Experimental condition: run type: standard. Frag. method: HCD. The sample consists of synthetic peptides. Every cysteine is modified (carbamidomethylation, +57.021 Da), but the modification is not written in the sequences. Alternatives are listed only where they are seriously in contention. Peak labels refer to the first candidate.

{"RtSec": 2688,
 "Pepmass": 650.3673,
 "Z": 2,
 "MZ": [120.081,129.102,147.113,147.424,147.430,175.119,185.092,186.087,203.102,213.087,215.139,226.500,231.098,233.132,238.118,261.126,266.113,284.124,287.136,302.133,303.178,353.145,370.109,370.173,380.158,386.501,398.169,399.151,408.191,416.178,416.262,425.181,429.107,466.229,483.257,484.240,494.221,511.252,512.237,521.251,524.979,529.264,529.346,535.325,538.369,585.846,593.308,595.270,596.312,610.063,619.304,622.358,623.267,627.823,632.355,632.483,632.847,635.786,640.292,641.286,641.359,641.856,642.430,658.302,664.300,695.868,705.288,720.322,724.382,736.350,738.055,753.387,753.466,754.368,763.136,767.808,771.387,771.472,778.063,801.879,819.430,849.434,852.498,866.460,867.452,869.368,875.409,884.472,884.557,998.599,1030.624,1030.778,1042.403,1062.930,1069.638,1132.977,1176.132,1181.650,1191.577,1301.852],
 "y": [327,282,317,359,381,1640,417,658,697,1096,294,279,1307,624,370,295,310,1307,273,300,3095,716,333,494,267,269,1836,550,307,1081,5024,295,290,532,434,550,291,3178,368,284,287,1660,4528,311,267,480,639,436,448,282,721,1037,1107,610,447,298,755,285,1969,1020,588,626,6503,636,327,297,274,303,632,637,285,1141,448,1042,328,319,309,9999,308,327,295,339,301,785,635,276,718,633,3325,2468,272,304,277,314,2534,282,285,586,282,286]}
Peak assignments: y1+ 175.119, internal AN 186.087, a2+ 203.102, b2-H2O+ 213.087, b2+ 231.098, b3-H2O+ 284.124, internal TAN 287.136, b3+ 302.133, y2+ 303.178, b4-H2O+ 398.169, b4-NH3+ 399.151, b4+ 416.178, y3+ 416.262, b5-H2O+ 511.252, b5-NH3+ 512.237, b5+ 529.264, y4+ 529.346, y9++ 535.325, y10++ 585.846, b6-H2O+ 640.292, precursor-H2O++ 641.359, precursor-NH3++ 641.856, y5+ 642.430, b6+ 658.302, y6-H2O+ 753.466, b7-NH3+ 754.368, b7+ 771.387, y6+ 771.472, b8-H2O+ 866.460, b8-NH3+ 867.452, b8+ 884.472, y7+ 884.557, y8+ 998.599, y9+ 1069.638
Possible sequences:
  ETANLELLLQR [0.99]
Modified residues: none
Precursor mass error: +0.5 ppm
Intensity explained: 69%
Bond coverage: 10 of 10
Measured neutral mass: 1298.720 Da
Stretches of unproven order: none